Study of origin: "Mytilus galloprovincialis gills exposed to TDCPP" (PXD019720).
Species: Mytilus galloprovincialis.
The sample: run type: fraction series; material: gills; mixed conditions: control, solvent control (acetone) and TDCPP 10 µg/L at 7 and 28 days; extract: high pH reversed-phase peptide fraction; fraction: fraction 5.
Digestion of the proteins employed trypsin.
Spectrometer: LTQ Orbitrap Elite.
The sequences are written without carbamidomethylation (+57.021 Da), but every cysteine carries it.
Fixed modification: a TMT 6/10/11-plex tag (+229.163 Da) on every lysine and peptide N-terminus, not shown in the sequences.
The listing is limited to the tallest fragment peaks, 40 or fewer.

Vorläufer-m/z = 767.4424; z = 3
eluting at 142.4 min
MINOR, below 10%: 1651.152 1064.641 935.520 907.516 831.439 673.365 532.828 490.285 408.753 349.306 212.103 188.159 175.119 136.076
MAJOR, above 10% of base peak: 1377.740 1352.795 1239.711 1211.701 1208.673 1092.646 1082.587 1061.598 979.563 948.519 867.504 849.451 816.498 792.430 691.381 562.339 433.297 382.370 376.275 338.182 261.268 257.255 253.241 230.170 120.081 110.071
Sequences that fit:
* KNDYLFLVGTEEGK - very high, 99%
Modified residues: only the fixed ones
Chemical formula: C97[13C]12H173N20[15N]3O30
Theoretical neutral mass: 2299.3032 Da
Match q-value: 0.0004
Taxon: Mytilus galloprovincialis
Order taken from the database: K1-D3
Interpreted peaks:
376.28: y1
433.30: y2
562.34: y3
691.38: y4
792.43: y5
849.45: y6
948.52: y7
1061.60: y8
1208.67: y9
816.50: b3
408.75: b3 2+
979.56: b4
490.29: b4 2+
1092.65: b5
1239.71: b6
1352.80: b7
673.37: y4-H2O
831.44: y6-H2O
120.08: imm(F)
136.08: imm(Y)
230.17: intact tag